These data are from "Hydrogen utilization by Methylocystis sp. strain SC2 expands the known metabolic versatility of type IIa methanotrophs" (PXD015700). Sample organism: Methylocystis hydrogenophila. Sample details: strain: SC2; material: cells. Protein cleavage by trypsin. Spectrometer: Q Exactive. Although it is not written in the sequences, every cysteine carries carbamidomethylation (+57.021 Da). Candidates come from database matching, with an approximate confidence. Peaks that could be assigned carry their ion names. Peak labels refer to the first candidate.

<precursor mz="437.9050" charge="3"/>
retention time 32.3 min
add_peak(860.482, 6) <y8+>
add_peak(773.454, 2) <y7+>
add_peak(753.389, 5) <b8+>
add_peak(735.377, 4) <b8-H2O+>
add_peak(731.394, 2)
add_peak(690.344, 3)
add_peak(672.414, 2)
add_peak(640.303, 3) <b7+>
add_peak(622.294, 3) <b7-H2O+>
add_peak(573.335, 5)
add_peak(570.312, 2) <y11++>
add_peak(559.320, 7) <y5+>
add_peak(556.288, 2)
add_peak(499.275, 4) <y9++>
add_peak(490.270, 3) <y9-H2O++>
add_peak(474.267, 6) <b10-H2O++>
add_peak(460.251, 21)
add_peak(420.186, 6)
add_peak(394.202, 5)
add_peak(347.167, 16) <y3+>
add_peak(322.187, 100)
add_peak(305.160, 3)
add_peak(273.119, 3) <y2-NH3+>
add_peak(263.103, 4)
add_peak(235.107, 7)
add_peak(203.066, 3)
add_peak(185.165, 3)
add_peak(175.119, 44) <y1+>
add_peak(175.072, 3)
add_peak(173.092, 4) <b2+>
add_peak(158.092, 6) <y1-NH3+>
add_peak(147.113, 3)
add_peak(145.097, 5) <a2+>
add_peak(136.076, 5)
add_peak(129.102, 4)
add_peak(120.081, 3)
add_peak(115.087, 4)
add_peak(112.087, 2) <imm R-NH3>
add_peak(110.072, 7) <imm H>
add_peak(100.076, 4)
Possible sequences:
- ATAAHSTLIVGDR 0.95
Modified residues: none
Calculated monoisotopic mass: 1310.6943 Da
Precursor error: -0.8 ppm
Share of listed intensity explained: 41%
Bond coverage: 8 of 12
Order not shown by the fragments: A1-T2, I9-V10, G11-D12